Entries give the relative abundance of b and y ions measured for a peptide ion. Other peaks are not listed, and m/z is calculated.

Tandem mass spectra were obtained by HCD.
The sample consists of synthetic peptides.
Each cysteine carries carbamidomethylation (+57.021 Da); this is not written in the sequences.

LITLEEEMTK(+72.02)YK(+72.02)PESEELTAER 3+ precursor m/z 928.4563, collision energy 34
175.119=23 (y1)
227.175=6 (b2)
304.162=3 (y2)
328.223=6 (b3)
375.199=5 (y3)
476.246=8 (y4)
580.775=12 (y10^2)
589.330=7 (y5)
680.833=5 (y11^2)
699.392=2 (b6)
718.373=8 (y6)
847.416=7 (y7)
934.448=19 (y8)
1063.490=8 (y9)
1160.543=100 (y10)
1360.659=8 (y11)
1523.722=5 (y12)

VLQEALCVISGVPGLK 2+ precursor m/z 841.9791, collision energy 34
147.113=4 (y1)
213.160=9 (b2)
260.197=3 (y2)
317.218=5 (y3)
341.218=8 (b3)
414.271=100 (y4)
470.261=4 (b4)
513.340=3 (y5)
541.298=6 (b5)
570.361=8 (y6)
654.382=3 (b6)
657.393=16 (y7)
770.477=14 (y8)
814.413=3 (b7)
869.545=9 (y9)
913.481=2 (b8)
1026.565=1 (b9)
1029.576=20 (y10)
1142.660=12 (y11)
1170.619=1 (b11)
1213.697=8 (y12)
1342.740=7 (y13)
1470.798=2 (y14)

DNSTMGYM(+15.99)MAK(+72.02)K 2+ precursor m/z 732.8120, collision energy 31
147.113=55 (y1)
230.077=100 (b2)
317.109=18 (b3)
347.229=58 (y2)
418.157=16 (b4)
418.266=43 (y3)
430.206=3 (y6^2)
458.717=3 (y7^2)
524.237=19 (y8^2)
549.307=26 (y4)
606.219=1 (b6)
696.342=18 (y5)
859.405=18 (y6)
916.318=1 (b8)
916.427=81 (y7)
1047.467=39 (y8)
1118.395=2 (b10)
1148.515=14 (y9)
1235.547=9 (y10)

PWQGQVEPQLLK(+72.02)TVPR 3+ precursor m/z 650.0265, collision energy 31
175.119=100 (y1)
272.172=24 (y2)
284.139=14 (b2)
336.706=2 (y5^2)
371.240=11 (y3)
393.248=3 (y6^2)
472.288=17 (y4)
562.345=26 (y9^2)
597.278=13 (b5)
672.404=39 (y5)
696.346=19 (b6)
785.488=43 (y6)
887.480=1 (b15^2)
898.572=16 (y7)
922.442=1 (b8)
926.010=1 (y15^2)
1026.631=4 (y8)
1050.500=4 (b9)
1123.683=14 (y9)
1163.584=6 (b10)
1276.668=2 (b11)

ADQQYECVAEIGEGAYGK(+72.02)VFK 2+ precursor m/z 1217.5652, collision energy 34
147.113=16 (y1)
187.071=17 (b2)
294.181=32 (y2)
315.130=33 (b3)
393.250=25 (y3)
443.188=29 (b4)
593.366=13 (y4)
606.252=24 (b5)
650.387=54 (y5)
735.294=9 (b6)
813.451=36 (y6)
884.488=8 (y7)
941.509=37 (y8)
1070.552=15 (y9)
1127.573=100 (y10)
1240.657=41 (y11)
1369.700=24 (y12)
1440.737=57 (y13)
1539.805=15 (y14)

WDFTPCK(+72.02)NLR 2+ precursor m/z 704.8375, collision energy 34
175.119=94 (y1)
288.203=15 (y2)
302.114=100 (b2)
402.246=6 (y3)
449.182=19 (b3)
550.230=8 (b4)
602.362=14 (y4)

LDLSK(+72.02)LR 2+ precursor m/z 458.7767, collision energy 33
175.119=37 (y1)
229.118=39 (b2)
288.179=2 (y4^2)
288.203=13 (y2)
342.202=2 (b3)
344.721=2 (y5^2)
488.319=21 (y3)
575.351=100 (y4)
688.435=98 (y5)
803.462=99 (y6)

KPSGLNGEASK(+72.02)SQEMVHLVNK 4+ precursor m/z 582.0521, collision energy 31
131.081=15 (y2^2)
147.113=83 (y1)
226.155=15 (b2)
242.150=23 (b5^2)
261.156=88 (y2)
299.171=6 (b6^2)
313.187=9 (b3)
360.224=44 (y3)
370.208=19 (b4)
410.210=10 (b12^3)
420.742=35 (y7^2)
462.247=16 (y11^3)
473.308=30 (y4)
483.293=51 (b5)
485.263=48 (y8^2)
491.257=29 (y12^3)
549.292=6 (y9^2)
571.296=5 (b11^2)
576.958=28 (y15^3)
592.808=100 (y10^2)
597.336=6 (b6)
610.367=39 (y5)
654.357=3 (b7)
678.841=6 (b13^2)
692.866=79 (y11^2)
709.436=36 (y6)
736.382=76 (y12^2)
743.363=7 (b14^2)
771.901=20 (y13^2)
840.476=33 (y7)
941.469=41 (b10)
969.519=29 (y8)
983.489=2 (b18^2)
1050.523=8 (y19^2)
1097.577=13 (y9)
1184.609=37 (y10)